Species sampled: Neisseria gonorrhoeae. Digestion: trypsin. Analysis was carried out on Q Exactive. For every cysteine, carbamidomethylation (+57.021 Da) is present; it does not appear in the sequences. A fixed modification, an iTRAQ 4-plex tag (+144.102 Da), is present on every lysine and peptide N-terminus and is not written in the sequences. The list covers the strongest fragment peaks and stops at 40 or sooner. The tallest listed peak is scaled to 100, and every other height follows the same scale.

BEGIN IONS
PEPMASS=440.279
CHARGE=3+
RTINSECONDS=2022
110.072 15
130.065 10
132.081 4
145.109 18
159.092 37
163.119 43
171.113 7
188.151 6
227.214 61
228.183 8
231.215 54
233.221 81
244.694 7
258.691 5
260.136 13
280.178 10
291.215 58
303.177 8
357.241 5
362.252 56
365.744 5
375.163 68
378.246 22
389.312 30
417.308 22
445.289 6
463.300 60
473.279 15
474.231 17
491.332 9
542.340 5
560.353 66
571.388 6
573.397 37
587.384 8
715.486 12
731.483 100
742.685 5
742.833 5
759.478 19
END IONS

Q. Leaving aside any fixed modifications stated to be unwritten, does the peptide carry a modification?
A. No.

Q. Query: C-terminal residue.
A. K = lysine.

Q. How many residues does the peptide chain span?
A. Peptide length = 8 residues.

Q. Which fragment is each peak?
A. 291.215: y1 +K, 362.252: y2 +A, 463.300: y3 +T, 560.353: y4 +P, 417.308: b1 +K, 258.691: b2^2 +V, 573.397: b3 +G, 759.478: b4 +W, 445.289: y3-H2O, 542.340: y4-H2O, 389.312: a1, 731.483: a4, 159.092: imm(W), 145.109: intact tag

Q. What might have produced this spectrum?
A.
- KVGWPTAK | confident, 99%